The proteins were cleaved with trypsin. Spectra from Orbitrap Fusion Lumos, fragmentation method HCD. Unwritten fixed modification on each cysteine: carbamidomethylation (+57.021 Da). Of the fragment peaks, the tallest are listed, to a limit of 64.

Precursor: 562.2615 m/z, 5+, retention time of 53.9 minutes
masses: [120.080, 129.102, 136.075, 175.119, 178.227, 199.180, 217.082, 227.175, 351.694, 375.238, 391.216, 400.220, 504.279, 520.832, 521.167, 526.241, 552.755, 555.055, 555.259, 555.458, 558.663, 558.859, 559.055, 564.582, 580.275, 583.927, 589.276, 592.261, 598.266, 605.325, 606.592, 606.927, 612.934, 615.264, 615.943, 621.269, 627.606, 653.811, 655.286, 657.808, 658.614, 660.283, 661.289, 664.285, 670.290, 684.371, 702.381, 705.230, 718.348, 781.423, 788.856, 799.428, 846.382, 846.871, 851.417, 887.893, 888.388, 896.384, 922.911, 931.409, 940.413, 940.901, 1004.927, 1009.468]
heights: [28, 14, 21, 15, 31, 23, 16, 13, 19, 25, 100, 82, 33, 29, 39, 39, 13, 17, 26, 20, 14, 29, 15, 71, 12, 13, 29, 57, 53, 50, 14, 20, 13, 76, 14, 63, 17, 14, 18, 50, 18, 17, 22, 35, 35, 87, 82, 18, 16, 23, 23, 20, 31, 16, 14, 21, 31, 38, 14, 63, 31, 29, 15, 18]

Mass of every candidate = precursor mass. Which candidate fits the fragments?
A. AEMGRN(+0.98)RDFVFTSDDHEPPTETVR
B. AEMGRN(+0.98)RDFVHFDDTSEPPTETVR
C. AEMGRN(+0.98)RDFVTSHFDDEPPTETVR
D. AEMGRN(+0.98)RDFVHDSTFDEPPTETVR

It is B, AEMGRN(+0.98)RDFVHFDDTSEPPTETVR.

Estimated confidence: good
Assignments: 120.08 [imm F], 175.12 [y1], 217.08 [internal-DT], 351.69 [y6++], 375.24 [y3], 391.22 [y7-H2O++], 400.22 [y7++], 504.28 [y4], 526.24 [b13+++], 558.66 [precursor-H2O^5], 558.86 [precursor-NH3^5], 559.06 [precursor-NH3^5 M+1], 564.58 [b14+++], 580.28 [b10-H2O++], 589.28 [b10++], 598.27 [b15+++], 605.33 [y5], 657.81 [b11++], 660.28 [b6], 670.29 [b17+++], 684.37 [y6-H2O], 702.38 [y6], 781.42 [y7-H2O], 788.86 [b13++], 799.43 [y7], 846.38 [b14++], 887.89 [b15-H2O++], 888.39 [b15-NH3++], 931.41 [b8], 940.41 [b16++], 1004.93 [b17++]